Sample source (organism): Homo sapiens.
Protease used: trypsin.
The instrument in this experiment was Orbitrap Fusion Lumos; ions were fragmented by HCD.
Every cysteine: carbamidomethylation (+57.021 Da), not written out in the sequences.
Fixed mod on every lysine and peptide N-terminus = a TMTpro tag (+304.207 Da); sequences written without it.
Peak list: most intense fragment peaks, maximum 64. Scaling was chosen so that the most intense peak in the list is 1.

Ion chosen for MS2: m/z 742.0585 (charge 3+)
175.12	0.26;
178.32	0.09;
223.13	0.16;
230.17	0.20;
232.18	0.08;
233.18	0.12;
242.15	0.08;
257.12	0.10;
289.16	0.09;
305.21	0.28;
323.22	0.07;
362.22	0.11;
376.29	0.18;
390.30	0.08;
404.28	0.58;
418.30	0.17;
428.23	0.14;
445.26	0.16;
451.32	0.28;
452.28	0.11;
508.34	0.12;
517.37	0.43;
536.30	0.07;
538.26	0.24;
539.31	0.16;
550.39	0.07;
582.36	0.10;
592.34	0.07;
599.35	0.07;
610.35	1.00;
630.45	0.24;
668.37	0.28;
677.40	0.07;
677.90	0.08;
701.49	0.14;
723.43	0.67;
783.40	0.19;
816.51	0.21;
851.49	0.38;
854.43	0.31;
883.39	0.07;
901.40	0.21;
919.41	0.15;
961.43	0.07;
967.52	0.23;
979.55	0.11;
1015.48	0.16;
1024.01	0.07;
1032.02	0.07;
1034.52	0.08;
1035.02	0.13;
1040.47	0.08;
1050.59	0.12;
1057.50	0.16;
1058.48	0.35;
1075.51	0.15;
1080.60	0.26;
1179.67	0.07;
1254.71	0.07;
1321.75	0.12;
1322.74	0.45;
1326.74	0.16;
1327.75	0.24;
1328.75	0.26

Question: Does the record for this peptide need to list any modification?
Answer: No modifications to list.

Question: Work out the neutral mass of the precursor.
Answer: The calculation (m/z − 1.00728) × 3 returns 2223.154 Da.

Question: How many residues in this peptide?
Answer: Its length is 17 residues.

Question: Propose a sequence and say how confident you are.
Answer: FSALQQAVPTESTDNRR (99%)

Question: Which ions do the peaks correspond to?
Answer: y(1) = 175.12; y(3) = 445.26; y(3)(2+) = 223.13; y(9) = 1075.51; y(9)(2+) = 538.26; b(1) = 452.28; b(2) = 539.31; b(3) = 610.35; b(4) = 723.43; b(5) = 851.49; b(6) = 979.55; b(7) = 1050.59; y(3)-NH3 = 428.23; y(8)-NH3 = 961.43; y(9)-H2O = 1057.50; y(9)-NH3 = 1058.48; b(3)-H2O = 592.34; a(3) = 582.36; cleaved tag = 305.21

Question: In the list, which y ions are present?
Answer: y1, y3 and y9.